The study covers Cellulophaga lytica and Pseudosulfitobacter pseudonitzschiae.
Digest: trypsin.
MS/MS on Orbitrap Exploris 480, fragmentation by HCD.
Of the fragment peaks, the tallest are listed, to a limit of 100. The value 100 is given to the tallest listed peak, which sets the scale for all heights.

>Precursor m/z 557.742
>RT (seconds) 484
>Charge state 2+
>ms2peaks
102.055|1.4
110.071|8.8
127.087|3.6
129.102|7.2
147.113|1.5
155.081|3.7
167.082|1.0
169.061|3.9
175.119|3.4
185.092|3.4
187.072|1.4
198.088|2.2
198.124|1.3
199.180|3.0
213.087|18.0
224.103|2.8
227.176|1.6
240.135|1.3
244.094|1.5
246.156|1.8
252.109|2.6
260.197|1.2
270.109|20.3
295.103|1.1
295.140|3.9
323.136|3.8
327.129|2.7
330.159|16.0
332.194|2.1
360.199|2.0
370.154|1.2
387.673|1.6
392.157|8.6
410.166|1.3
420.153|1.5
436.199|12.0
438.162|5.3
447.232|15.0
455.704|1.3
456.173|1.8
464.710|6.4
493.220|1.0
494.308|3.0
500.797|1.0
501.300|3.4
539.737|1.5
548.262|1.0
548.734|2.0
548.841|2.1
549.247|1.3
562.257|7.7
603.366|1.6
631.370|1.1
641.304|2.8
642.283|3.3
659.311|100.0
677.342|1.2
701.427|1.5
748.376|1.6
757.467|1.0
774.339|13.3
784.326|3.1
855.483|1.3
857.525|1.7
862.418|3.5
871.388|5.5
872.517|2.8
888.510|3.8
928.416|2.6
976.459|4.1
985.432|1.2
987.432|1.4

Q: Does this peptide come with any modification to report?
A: No, none to report.

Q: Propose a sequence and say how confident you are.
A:
1. EGGPDPDSNAR, probability 99%

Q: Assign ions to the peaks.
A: 102.06 [a1]; 127.09 [int GP-CO]; 155.08 [int GP]; 169.06 [b2-H2O]; 175.12 [y1]; 185.09 [int PD-CO]; 187.07 [b2]; 213.09 [int PD]; 244.09 [b3]; 246.16 [y2]; 270.11 [int GPD]; 323.14 [b4-H2O]; 327.13 [int GGPD]; 330.16 [y6^2]; 360.20 [y3]; 387.67 [y7^2]; 436.20 [y8^2]; 438.16 [b5-H2O]; 447.23 [y4]; 455.70 [y9-H2O^2]; 456.17 [b5]; 464.71 [y9^2]; 493.22 [y10^2]; 548.73 [p-H2O^2]; 562.26 [y5]; 641.30 [y6-H2O]; 642.28 [y6-NH3]; 659.31 [y6]; 774.34 [y7]; 871.39 [y8]; 928.42 [y9]; 985.43 [y10]